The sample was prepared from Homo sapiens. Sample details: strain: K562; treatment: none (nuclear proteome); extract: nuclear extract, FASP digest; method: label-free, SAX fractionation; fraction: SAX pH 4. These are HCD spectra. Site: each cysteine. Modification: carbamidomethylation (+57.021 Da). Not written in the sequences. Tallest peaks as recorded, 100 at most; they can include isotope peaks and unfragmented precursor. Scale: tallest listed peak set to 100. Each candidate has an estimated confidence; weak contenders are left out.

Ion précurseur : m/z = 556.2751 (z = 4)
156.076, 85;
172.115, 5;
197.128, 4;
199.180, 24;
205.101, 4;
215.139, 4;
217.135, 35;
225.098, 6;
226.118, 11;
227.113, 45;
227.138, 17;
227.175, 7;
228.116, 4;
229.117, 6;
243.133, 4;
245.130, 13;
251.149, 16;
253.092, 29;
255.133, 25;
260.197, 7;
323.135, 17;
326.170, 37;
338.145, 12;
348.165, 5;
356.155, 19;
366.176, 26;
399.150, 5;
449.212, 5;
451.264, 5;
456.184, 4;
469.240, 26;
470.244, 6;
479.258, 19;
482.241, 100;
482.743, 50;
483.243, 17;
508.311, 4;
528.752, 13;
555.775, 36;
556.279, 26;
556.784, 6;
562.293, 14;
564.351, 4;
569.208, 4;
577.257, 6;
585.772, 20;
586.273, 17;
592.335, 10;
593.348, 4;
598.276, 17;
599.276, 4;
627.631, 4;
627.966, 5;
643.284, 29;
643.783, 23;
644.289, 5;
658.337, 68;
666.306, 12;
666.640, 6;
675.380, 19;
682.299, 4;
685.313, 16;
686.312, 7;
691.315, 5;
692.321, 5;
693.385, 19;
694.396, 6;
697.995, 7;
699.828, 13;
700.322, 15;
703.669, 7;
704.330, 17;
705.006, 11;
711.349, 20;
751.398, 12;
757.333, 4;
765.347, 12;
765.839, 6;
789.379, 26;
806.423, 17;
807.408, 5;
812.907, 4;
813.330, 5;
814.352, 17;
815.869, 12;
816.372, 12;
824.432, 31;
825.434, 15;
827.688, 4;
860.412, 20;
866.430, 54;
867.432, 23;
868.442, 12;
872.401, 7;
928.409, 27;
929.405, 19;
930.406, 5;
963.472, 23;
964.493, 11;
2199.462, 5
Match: ILDHLTMIDNKNESELEAH, almost certain, 99%
Modifications: none | Formula: C94H152N26O34S | Calculated mass: 2221.0685 Da | Precursor mass error: +1.3 ppm | Intensity explained: 47% | Bonds covered: 17 of 18 | Order not shown by the fragments: K11-N12
Explained peaks: y1 156.076, int(LT-18) 197.128, a2 199.180, int(LT) 215.139, int(MI-28) 217.135, int(DH-28) 225.098, y4-18^2 226.118, y2 227.113, b2 227.175, y2 13C 228.116, int(LD) 229.117, int(EL) 243.133, int(MI) 245.130, int(HL) 251.149, int(DH) 253.092, y3-18 338.145, y3 356.155, int(LDH) 366.176, a4 451.264, y8-17^2 456.184, y4 469.240, y4 13C 470.244, b4 479.258, y9^2 528.752, y10-17^2 577.257, y10^2 585.772, y10^2 13C 586.273, y5 598.276, y5 13C 599.276, y16^3 627.631, y16^3 13C 627.966, y11^2 643.284, y11^2 13C 643.783, y11^2 13C2 644.289, b6-18 675.380, y6 685.313, y6 13C 686.312, y12-17^2 691.315, b6 693.385, y12^2 699.828, y18^3 703.669, y13^2 765.347, b7-18 806.423, b14^2 812.907, y7 814.352, y14^2 815.869, y14^2 13C 816.372, b7 824.432, b7 13C 825.434